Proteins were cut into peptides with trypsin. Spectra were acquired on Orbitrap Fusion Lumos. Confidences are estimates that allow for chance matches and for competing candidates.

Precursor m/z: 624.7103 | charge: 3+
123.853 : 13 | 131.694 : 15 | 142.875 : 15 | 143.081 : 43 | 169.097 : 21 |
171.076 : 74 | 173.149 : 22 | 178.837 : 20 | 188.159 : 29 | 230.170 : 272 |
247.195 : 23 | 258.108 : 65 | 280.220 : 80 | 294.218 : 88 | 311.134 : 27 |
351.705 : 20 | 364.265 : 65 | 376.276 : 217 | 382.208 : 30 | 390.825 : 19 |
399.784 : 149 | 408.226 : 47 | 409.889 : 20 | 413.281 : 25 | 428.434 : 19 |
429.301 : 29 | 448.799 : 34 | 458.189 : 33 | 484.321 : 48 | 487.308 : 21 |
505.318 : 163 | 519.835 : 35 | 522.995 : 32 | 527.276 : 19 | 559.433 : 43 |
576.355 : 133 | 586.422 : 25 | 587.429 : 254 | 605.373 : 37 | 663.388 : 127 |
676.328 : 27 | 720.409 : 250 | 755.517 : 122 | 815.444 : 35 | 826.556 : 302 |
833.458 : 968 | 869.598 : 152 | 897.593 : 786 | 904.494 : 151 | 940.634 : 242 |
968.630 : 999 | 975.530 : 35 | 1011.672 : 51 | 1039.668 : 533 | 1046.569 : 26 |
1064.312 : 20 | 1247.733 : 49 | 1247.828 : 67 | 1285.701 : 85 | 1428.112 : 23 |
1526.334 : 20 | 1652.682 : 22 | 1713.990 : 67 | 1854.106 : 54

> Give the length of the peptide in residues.
It contains 13 residues.

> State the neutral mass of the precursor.
Result 1871.109 Da; calc: (m/z − 1.00728) × 3.

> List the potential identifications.
#1 [TMT6plex]-K[TMT6plex]PAAAAAP[Oxidation]GSAEK[TMT6plex] - 90%

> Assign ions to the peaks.
y1 = 376.276, y2 = 505.318, y3 = 576.355, y4 = 663.388, y5 = 720.409, y6 = 833.458, y7 = 904.494, y8 = 975.530, y9 = 1046.569, y12 = 1285.701, b1 = 587.429, b1++ = 294.218, b3 = 755.517, b4 = 826.556, b5 = 897.593, b6 = 968.630, b7 = 1039.668, b9++ = 605.373, y2-H2O = 487.308, y5-H2O++ = 351.705, y6-H2O = 815.444, y6-H2O++ = 408.226, a1 = 559.433, a5 = 869.598, a6 = 940.634, a7 = 1011.672, int(AA) = 143.081, int(PA) = 169.097, int(P[Oxidation]G) = 171.076, int(P[Oxidation]GS) = 258.108, int(PAAAA) = 382.208, int(P[Oxidation]GSAE) = 458.189, cleaved tag = 230.170

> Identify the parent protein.
Serpin H1 (SERPINH1, A0A8C0SYC6), residues 89 to 101.

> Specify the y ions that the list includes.
y1, y2, y3, y4, y5, y6, y7, y8, y9 and y12.

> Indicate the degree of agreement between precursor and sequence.
The calculated m/z equals 624.7101; accordingly, the error equals +0.3 ppm.

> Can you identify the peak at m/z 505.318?
It is y2 at m/z 505.318: the last 2 residues (EK), charge 1+.